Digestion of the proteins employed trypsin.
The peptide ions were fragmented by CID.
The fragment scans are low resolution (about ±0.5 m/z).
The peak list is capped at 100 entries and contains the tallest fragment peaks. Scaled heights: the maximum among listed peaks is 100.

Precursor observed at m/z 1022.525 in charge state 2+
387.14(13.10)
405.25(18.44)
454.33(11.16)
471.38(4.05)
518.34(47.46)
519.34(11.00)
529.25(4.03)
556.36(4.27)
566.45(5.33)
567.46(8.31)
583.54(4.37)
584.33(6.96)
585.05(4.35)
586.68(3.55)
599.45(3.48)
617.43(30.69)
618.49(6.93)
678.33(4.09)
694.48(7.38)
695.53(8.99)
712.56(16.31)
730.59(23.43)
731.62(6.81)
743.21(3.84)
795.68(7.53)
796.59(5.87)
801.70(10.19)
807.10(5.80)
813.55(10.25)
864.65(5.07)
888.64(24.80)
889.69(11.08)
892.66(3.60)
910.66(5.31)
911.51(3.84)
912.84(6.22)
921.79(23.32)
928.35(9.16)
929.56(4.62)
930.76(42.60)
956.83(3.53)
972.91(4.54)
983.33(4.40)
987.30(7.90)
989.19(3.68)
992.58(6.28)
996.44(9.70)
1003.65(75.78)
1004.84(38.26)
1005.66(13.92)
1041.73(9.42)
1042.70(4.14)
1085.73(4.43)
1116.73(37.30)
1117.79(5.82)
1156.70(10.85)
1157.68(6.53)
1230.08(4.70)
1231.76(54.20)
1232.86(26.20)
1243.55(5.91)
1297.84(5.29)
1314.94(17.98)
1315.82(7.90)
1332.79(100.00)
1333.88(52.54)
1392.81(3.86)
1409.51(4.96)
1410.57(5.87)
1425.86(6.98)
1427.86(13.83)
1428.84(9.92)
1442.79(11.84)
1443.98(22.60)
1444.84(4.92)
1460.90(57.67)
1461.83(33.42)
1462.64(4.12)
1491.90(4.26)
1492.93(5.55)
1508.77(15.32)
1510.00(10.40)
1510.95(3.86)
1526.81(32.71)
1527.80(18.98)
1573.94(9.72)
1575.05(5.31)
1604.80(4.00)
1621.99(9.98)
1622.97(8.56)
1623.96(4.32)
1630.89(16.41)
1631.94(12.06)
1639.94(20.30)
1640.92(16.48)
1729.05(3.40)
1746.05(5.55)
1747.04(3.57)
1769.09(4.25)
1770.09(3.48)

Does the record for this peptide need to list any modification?
No modifications to list.

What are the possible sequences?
{"AINDGLQTDIDSALVIEEK": "99%"}

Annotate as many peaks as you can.
405.25 = y(3); 454.33 = b(5)-NH3; 471.38 = b(5); 518.34 = y(4); 519.34 = y(4) 13C; 556.36 = a(6); 566.45 = b(6)-H2O; 567.46 = b(6)-NH3; 584.33 = b(6); 599.45 = y(5)-H2O; 617.43 = y(5); 618.49 = y(5) 13C; 694.48 = b(7)-H2O; 695.53 = b(7)-NH3; 712.56 = b(7) or y(6)-H2O; 730.59 = y(6); 731.62 = y(6) 13C; 801.70 = y(7); 813.55 = b(8); 888.64 = y(8); 889.69 = y(8) 13C; 910.66 = b(9)-H2O; 921.79 = y(17)-H2O^2; 930.76 = y(17)^2; 987.30 = y(18)^2; 1003.65 = y(9); 1004.84 = y(9) 13C; 1041.73 = b(10); 1042.70 = b(10) 13C; 1116.73 = y(10); 1117.79 = y(10) 13C; 1156.70 = b(11); 1157.68 = b(11) 13C; 1231.76 = y(11); 1232.86 = y(11) 13C; 1243.55 = b(12); 1297.84 = b(13)-NH3; 1332.79 = y(12); 1333.88 = y(12) 13C; 1427.86 = b(14); 1428.84 = b(14) 13C; 1442.79 = y(13)-H2O; 1460.90 = y(13); 1461.83 = y(13) 13C; 1526.81 = b(15); 1527.80 = b(15) 13C; 1573.94 = y(14); 1575.05 = y(14) 13C; 1621.99 = b(16)-H2O; 1630.89 = y(15); 1631.94 = y(15) 13C; 1639.94 = b(16); 1640.92 = b(16) 13C; 1729.05 = y(16)-NH3; 1746.05 = y(16); 1747.04 = y(16) 13C; 1769.09 = b(17); 1770.09 = b(17) 13C

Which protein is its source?
short-chain-enoyl-CoA hydratase (SAMN02745229_03522, A0A1M6DGN5, Butyrivibrio fibrisolvens), residues 210 to 228.

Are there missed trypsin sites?
No missed sites.